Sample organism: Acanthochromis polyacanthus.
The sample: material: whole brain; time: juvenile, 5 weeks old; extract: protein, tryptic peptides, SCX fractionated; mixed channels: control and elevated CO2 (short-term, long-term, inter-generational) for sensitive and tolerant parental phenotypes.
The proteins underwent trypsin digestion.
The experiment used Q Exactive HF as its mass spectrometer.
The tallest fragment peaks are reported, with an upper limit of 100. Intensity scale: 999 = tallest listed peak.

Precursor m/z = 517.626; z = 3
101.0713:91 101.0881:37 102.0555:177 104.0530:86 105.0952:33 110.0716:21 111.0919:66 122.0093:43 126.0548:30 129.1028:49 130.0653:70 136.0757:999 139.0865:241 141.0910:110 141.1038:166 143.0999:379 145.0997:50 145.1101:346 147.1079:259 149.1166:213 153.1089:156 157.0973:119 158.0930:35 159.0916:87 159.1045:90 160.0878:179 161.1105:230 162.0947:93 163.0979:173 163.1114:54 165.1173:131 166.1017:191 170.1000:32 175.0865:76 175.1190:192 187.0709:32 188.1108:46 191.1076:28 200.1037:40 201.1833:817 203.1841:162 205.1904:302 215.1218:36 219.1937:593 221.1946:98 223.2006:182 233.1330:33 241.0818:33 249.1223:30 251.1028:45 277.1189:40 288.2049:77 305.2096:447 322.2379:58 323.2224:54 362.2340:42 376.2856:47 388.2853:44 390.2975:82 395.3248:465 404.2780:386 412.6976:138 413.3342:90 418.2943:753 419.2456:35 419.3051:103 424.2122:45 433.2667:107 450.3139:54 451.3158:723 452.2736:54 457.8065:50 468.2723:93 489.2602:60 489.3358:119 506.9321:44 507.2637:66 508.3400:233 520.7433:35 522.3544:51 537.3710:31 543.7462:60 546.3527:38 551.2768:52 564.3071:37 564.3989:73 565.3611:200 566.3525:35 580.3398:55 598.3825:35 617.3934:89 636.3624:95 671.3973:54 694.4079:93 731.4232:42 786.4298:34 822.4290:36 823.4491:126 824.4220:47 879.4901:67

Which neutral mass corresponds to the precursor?
1549.856 Da = 3 × (m/z − 1.00728).

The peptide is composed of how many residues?
7 amino acid residues.

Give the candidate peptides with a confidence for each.
1. (itraq8)-LFEEYNK(itraq8), 95%

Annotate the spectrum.
m/z 451.3158: y1
m/z 418.2943: b1
m/z 565.3611: b2
m/z 694.4079: b3
m/z 823.4491: b4
m/z 390.2975: a1
m/z 537.3710: a2
m/z 102.0555: imm. E
m/z 136.0757: imm. Y
m/z 305.2096: tag ion

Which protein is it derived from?
Dynactin 3 (p22) (A0A3Q1FXZ8), residues 152 to 158.

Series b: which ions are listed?
b1, b2, b3 and b4.

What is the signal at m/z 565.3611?
At m/z 565.3611 the ion is b2, which denotes the first 2 residues (LF), charge 1+.